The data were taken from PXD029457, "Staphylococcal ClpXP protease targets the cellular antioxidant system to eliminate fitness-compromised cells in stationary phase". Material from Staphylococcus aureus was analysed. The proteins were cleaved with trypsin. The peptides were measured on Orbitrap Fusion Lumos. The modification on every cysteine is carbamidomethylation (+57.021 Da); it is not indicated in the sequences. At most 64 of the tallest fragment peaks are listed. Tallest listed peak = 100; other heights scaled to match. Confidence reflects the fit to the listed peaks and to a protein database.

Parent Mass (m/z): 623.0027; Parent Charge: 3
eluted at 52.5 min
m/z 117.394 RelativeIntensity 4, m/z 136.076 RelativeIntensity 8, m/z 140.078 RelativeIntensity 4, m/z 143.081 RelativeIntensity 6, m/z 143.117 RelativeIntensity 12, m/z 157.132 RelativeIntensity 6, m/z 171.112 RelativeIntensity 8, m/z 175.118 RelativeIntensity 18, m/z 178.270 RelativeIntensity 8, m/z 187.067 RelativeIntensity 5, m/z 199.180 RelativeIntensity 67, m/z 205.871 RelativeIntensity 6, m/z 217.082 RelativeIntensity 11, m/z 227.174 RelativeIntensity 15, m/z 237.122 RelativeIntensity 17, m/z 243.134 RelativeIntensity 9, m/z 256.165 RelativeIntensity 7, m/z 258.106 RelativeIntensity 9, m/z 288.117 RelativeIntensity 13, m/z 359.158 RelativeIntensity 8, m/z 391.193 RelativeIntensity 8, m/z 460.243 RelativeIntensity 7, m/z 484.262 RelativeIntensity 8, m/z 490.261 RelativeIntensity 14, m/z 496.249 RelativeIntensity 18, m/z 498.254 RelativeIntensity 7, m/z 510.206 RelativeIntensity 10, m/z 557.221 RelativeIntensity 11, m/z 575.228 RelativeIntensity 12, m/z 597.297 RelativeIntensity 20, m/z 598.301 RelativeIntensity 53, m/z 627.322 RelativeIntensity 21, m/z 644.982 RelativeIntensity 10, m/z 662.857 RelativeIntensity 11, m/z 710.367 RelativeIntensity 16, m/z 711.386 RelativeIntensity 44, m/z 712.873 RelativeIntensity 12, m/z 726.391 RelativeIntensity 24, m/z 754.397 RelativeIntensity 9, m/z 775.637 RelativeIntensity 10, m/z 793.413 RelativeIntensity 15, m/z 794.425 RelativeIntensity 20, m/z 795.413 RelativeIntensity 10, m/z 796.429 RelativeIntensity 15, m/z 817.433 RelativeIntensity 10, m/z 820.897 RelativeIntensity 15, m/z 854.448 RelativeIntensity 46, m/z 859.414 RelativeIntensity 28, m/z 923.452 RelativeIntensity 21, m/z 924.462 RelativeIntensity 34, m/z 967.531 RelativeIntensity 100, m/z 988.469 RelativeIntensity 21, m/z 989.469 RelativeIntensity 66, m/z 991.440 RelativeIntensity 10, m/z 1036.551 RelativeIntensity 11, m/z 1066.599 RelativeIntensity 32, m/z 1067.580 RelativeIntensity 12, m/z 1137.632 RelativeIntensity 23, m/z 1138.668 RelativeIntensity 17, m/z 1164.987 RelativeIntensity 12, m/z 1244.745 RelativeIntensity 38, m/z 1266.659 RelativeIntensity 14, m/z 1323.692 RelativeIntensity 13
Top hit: LISETGEAVLQVHVTDR, 99%
Calculated mass: 1865.9847 Da
Precursor error: +0.8 ppm
Backbone bonds with an ion: 13 of 16
Protein: Putative formate dehydrogenase SAV2309 (SAV2309, Q931G2)
Protein positions: 873-889
Neutral mass: 1865.986 Da
Residues the ladder does not order: S3-E4, T15-D16
Assigned peaks: 175.118: y1 | 199.180: a2 | 227.174: b2 | 237.122: y4-NH3²⁺ | 258.106: int(GEA) | 288.117: int(ETG) | 359.158: int(TGEA) | 391.193: y3 | 484.262: y8²⁺ | 490.261: y4 | 627.322: y5 | 712.873: y13²⁺ | 726.391: y6 | 854.448: y7 | 967.531: y8 | 1066.599: y9 | 1137.632: y10 | 1266.659: y11 | 1323.692: y12